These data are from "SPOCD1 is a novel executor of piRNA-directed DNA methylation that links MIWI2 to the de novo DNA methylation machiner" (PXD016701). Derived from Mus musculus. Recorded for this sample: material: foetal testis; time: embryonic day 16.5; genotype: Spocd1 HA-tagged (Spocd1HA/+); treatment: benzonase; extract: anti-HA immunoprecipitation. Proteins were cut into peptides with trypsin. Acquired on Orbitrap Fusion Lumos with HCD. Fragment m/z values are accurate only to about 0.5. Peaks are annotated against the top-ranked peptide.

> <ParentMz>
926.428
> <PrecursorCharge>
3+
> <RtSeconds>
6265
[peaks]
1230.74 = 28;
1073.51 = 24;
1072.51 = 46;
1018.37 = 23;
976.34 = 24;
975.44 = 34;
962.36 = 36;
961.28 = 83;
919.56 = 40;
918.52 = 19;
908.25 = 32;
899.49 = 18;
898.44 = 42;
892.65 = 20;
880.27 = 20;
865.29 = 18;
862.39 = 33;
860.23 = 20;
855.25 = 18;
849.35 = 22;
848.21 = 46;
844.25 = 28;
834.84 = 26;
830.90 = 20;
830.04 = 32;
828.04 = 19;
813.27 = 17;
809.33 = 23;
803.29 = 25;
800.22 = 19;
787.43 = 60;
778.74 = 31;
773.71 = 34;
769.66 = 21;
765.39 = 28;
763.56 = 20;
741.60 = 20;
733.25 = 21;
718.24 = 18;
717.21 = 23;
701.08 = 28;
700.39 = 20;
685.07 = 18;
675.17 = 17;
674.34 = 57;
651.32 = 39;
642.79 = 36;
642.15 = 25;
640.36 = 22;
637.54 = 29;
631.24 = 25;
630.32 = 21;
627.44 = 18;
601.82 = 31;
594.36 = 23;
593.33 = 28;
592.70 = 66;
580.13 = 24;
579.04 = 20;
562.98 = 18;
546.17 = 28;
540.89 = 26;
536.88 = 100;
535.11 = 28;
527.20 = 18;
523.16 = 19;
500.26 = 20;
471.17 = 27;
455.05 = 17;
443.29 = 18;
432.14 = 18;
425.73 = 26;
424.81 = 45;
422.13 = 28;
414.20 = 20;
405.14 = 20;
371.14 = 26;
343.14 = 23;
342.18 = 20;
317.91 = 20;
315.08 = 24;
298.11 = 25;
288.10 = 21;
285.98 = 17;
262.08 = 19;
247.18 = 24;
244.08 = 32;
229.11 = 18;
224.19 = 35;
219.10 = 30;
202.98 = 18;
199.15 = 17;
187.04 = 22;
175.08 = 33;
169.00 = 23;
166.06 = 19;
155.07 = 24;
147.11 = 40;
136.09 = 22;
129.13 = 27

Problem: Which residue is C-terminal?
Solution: Arginine, written R.

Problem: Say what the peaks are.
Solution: 175.08 = y1+, 262.08 = y2+, 432.14 = y4+, 546.17 = y5+, 674.34 = y6+, 787.43 = y7+, 918.52 = y8+, 975.44 = y9+, 1072.51 = y10+, 536.88 = y10++, 219.10 = b2+, 471.17 = b4+, 733.25 = b6+, 848.21 = b7+, 424.81 = b7++, 961.28 = b8+, 1018.37 = b9+, 601.82 = b11++, 651.32 = b12++, 414.20 = y4-H2O+, 675.17 = y6+ iso1, 849.35 = b7+ iso1, 962.36 = b8+ iso1, 976.34 = y9+ iso1, 1073.51 = y10+ iso1

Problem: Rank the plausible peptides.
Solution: SMDHFDDIGPSVVM[+15.9949]ASPGMIQNGLSR, 0.99

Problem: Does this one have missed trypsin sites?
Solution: No missed sites.

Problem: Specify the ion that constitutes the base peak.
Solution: Peak at m/z 536.88, assigned y10++: the last 10 residues (PGMIQNGLSR), charge 2+.

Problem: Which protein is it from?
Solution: Cleavage and polyadenylation specificity factor subunit 3 (Cpsf3, Q9QXK7), residues 313 to 338.